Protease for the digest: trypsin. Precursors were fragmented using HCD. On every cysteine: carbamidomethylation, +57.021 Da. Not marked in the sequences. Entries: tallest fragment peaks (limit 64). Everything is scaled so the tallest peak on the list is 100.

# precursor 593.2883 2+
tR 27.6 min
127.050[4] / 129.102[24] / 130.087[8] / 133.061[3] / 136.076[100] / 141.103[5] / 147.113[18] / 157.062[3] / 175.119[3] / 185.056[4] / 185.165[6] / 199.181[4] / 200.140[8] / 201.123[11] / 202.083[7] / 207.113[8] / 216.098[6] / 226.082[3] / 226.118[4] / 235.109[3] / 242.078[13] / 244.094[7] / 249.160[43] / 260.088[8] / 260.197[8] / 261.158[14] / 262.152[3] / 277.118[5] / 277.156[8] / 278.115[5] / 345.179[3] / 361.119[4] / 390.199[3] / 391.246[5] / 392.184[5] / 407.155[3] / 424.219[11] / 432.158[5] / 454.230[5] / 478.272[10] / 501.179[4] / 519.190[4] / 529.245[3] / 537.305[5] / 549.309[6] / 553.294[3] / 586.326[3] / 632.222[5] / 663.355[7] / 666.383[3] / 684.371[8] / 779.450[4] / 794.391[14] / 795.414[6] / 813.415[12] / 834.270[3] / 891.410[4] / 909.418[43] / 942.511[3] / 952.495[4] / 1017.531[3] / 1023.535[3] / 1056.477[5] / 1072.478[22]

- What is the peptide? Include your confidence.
  IYDMNASMLK
Estimated confidence: 0.99

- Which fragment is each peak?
  y1-H2O 129.102, y1-NH3 130.087, immonium Y 136.076, y1 147.113, a2 249.160, y2 260.197, b2 277.156, int. DMN 361.119, b3 392.184, int. DMNA 432.158, y4 478.272, y5 549.309, y6 663.355, y7 794.391, y8-H2O 891.410, y8 909.418, y9 1072.478

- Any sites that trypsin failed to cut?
  Count: 0.

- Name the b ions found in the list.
  b2 and b3.